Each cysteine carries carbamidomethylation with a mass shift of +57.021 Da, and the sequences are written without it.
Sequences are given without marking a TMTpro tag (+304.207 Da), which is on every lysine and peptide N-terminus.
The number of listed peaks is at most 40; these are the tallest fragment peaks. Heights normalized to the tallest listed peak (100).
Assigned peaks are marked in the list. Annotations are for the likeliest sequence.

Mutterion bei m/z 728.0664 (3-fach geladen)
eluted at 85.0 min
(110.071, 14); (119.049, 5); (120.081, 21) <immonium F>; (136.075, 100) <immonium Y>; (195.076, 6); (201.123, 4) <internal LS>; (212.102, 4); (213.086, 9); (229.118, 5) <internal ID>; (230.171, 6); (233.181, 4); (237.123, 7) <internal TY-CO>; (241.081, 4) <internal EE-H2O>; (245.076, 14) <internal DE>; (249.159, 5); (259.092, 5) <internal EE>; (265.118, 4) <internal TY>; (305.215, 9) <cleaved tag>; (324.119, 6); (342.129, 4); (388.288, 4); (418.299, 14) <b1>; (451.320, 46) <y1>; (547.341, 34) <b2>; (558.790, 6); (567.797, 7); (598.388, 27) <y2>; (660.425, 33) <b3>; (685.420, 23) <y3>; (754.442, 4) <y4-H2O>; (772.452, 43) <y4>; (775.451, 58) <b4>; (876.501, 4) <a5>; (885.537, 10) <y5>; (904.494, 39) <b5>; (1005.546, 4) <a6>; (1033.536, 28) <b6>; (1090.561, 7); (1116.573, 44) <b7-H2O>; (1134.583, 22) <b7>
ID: LEIDEETYLSSFK, probability 0.99
Modifications: only the fixed ones
Calculated monoisotopic mass: 2181.1702 Da
Precursor mass error: +3.3 ppm
Cleavages seen: 12 of 12
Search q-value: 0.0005
Protein: Exosome RNA helicase MTR4 (MTREX, P42285)
Protein's organism: Homo sapiens
Precursor neutral mass: 2181.177 Da
Order not fixed by the main ion series: none

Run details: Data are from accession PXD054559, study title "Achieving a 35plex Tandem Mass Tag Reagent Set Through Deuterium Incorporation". Organism of origin: Homo sapiens. Enzyme used for proteolysis: trypsin. The fragmentation method was HCD.